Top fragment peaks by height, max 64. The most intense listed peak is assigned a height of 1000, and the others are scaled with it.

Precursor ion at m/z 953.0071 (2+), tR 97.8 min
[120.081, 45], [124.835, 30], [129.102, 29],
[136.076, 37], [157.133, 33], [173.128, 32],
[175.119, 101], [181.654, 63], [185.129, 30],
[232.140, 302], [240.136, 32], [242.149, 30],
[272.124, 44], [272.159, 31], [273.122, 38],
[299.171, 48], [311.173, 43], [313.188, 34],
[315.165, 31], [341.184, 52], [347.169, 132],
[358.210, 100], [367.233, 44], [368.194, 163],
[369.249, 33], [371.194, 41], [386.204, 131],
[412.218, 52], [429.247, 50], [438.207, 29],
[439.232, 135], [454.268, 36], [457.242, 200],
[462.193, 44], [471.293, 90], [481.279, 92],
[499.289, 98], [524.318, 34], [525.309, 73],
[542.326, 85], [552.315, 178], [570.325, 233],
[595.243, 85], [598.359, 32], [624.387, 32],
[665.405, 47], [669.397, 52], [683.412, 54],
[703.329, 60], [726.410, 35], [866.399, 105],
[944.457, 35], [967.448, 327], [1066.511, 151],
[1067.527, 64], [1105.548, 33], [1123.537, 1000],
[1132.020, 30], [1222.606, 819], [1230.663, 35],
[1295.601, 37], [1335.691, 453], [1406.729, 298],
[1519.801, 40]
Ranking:
* IAGGSLAIVGVTYQLDDGR	99%
PTMs: none
Mass error: -0.4 ppm
Share of listed intensity explained: 78%
Backbone bonds with an ion: 16 of 18
From protein: Carbonic anhydrase 2 (mtcA2, P9WPJ9)
Protein positions: 175-193
Observed mass: 1904.000 Da
Residues the ladder does not order: I1-A2, Q14-L15
Fragment annotation:
  175.12 y1
  232.14 y2
  347.17 y3
  462.19 y4
  703.33 y6
  866.40 y7
  967.45 y8
  1066.51 y9
  1123.54 y10
  1222.61 y11
  1335.69 y12
  1406.73 y13
  1519.80 y14
  185.13 b2
  242.15 b3
  299.17 b4
  386.20 b5
  499.29 b6
  570.33 b7
  683.41 b8
  368.19 b5-H2O
  481.28 b6-H2O
  552.32 b7-H2O
  665.41 b8-H2O
  157.13 a2
  358.21 a5
  471.29 a6
  542.33 a7
  272.16 int SLA
  273.12 int AGGS
  315.17 int GGSL
  369.25 int IVGV
  136.08 immonium Y

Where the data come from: Source species: Mycobacterium tuberculosis H37Rv. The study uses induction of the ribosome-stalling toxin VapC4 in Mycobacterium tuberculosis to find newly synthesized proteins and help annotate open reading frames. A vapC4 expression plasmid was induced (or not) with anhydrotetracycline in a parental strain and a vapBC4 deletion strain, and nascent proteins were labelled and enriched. Protease used: trypsin. Tandem mass spectra were obtained on Orbitrap Eclipse.